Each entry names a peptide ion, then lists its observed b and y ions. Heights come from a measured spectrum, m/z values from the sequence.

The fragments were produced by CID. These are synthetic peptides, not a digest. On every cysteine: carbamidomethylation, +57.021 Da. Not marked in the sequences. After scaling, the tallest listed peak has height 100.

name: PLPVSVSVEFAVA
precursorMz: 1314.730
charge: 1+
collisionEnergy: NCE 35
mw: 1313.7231
peak_mz: [407.2653,593.3657,680.3978,779.4662,908.5088,1055.5771,1104.5935,1126.6143,1225.6827]
height: [2,3,2,2,12,19,6,58,100]
ann: ["b4+","b6+","b7+","b8+","b9+","b10+","y11+","b11+","b12+"]

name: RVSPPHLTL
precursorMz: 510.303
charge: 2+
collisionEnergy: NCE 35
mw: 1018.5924
peak_mz: [233.1496,269.1608,337.6903,343.2088,346.2336,394.2323,440.2616,444.7561,483.2926,537.3143,580.3453,674.3733,677.3981,787.4573]
height: [5,3,94,6,3,87,2,100,2,3,1,23,5,9]
ann: ["y2+","b5++","b6++","b3+","y3+","b7++","b4+","b8++","y4+","b5+","y5+","b6+","y6+","b7+"]

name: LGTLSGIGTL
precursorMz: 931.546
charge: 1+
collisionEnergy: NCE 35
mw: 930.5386
peak_mz: [385.2445,460.2766,472.2766,529.2980,547.3086,642.3821,660.3926,699.4036,761.4404,800.4512,818.4618]
height: [3,19,9,53,47,100,19,25,81,75,16]
ann: ["b4+","y5+","b5+","b6+","y6+","b7+","y7+","b8+","y8+","b9+","y9+"]

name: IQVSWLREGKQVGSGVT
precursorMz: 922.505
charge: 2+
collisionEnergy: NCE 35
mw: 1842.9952
peak_mz: [341.2183,420.2089,428.2504,519.2773,599.3406,614.3297,615.8437,647.3359,663.3699,708.8834,712.9041,727.4138,741.4148,752.3994,775.4308,784.9308,801.9335,813.4415,832.4523,862.9758,865.9628,883.5148,961.4949,1012.5574,1069.5789,1117.5961,1197.6738,1230.6801,1325.7324,1416.7594,1424.8009,1481.8223,1503.7914,1602.8599]
height: [8,7,5,10,5,5,5,10,14,10,46,8,12,24,17,20,41,17,17,100,10,46,8,41,27,37,76,24,42,14,41,5,22,15]
ann: ["b3+","y5+","b4+","y6+","b10++","b5+","y12++","y7+","b11++","y13++","b12++","b6+","b13++","y14++","y8+","b14++","y15++","b15++","y9+","b16++","y16++","b7+","y10+","b8+","b9+","y11+","b10+","y12+","b11+","y13+","b12+","b13+","y14+","y15+"]

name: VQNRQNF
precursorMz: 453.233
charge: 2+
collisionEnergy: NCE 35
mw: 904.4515
peak_mz: [166.0863,228.1343,280.1292,313.6721,339.6695,342.1772,370.6935,403.6988,408.1878,498.2783,564.2889,626.3369,678.3318,740.3798,806.3904]
height: [7,39,14,2,4,3,67,40,5,9,6,19,100,10,5]
ann: ["y1+","b2+","y2+","b5++","y5++","b3+","b6++","y6++","y3+","b4+","y4+","b5+","y5+","b6+","y6+"]

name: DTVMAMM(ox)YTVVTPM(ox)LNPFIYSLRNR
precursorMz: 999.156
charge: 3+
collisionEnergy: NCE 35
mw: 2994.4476
peak_mz: [316.1503,404.7249,445.2630,447.1908,461.2669,518.2279,534.8011,558.3470,583.3275,640.3489,645.3791,649.2684,770.4086,796.3038,808.4424,818.9351,869.4589,918.9931,921.5265,959.3671,968.5273,1019.0511,1060.4148,1068.5948,1100.5828,1159.4833,1165.6477,1174.1005,1239.6207,1258.5516,1275.1393,1279.6906,1340.6595,1354.1538,1359.5994,1390.1937,1392.7747,1411.1752,1440.7175,1456.6521,1539.8101,1737.9105]
height: [3,5,2,2,3,5,3,4,12,11,4,4,6,10,4,69,95,100,14,19,48,42,9,8,32,13,7,31,51,11,17,4,19,4,10,7,3,7,2,6,2,2]
ann: ["b3+","y6++","y3+","b4+","y7++","b5+","y8++","y4+","y9++","y10++","y5+","b6+","y12++","b7+","y6+","y13++","y14++","y15++","y7+","b8+","y16++","y17++","b9+","y8+","y18++","b10+","y9+","y19++","y20++","b11+","y21++","y10+","y22++","b23++","b12+","y23++","y11+","b24++","y24++","b13+","y12+","y14+"]

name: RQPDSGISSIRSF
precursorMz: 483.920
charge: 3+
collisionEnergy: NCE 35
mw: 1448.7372
peak_mz: [166.0863,253.1183,285.1670,305.1714,321.1537,348.6874,377.6957,382.2197,405.2294,409.2194,421.2118,433.7402,464.7278,477.2562,497.2467,521.2698,522.3035,534.7697,583.2960,584.2787,599.3204,609.3355,641.3002,642.8364,647.3253,696.3675,754.3842,841.4163,928.4483]
height: [10,11,2,10,7,97,100,2,10,41,73,8,32,1,5,22,68,2,5,6,53,55,63,45,3,98,47,3,2]
ann: ["y1+","y2+","b2+","y5++","b6++","y6++","b7++","b3+","y7++","y3+","b8++","y8++","b9++","y9++","b4+","b10++","y4+","y10++","y11++","b5+","b11++","y5+","b6+","b12++","y12++","y6+","b7+","b8+","b9+"]

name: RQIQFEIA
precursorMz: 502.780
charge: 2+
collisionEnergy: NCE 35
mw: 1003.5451
peak_mz: [203.1390,398.2510,401.7140,458.2560,479.2500,526.3096,607.3086,673.3780,802.4206]
height: [5,2,9,100,4,4,1,3,25]
ann: ["y2+","b3+","b6++","b7++","y4+","b4+","y5+","b5+","b6+"]

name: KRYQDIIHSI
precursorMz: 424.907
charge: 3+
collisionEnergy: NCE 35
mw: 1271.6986
peak_mz: [132.1019,219.1339,291.6841,346.1797,356.1928,402.7218,413.2269,459.2638,469.2769,494.7585,527.7933,571.3093,572.8091,582.3610,697.3879]
height: [1,10,1,13,2,3,100,2,6,1,32,23,5,4,2]
ann: ["y1+","y2+","y5++","b5++","y3+","b6++","y7++","b7++","y4+","y8++","b8++","b9++","y9++","y5+","y6+"]

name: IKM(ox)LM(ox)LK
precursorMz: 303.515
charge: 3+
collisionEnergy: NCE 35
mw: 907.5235
peak_mz: [147.1128,260.1969,260.6618,325.1742,334.1795,381.7162,389.2217,398.2270,407.2323]
height: [3,4,6,3,3,1,8,100,3]
ann: ["y1+","y2+","y4++","b5++","y5++","b6++","b3+","y6++","y3+"]

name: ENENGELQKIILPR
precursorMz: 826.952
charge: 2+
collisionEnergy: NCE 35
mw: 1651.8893
peak_mz: [272.1717,385.2558,434.2924,487.1783,498.3398,544.1998,555.3557,578.2856,583.8664,611.4239,634.8277,640.8879,673.2424,705.4092,739.5189,762.4307,786.3264,867.5775,914.3850,980.6615,1042.4800,1109.7041,1155.5641,1166.7256,1268.6481,1280.7686,1381.7322,1409.8110,1478.7849]
height: [47,78,4,2,100,2,4,4,16,93,2,60,7,20,64,67,13,60,9,69,9,16,29,36,44,16,29,2,4]
ann: ["y2+","y3+","y7++","b4+","y4+","b5+","y9++","b10++","y10++","y5+","b11++","y11++","b6+","y12++","y6+","y13++","b7+","y7+","b8+","y8+","b9+","y9+","b10+","y10+","b11+","y11+","b12+","y12+","b13+"]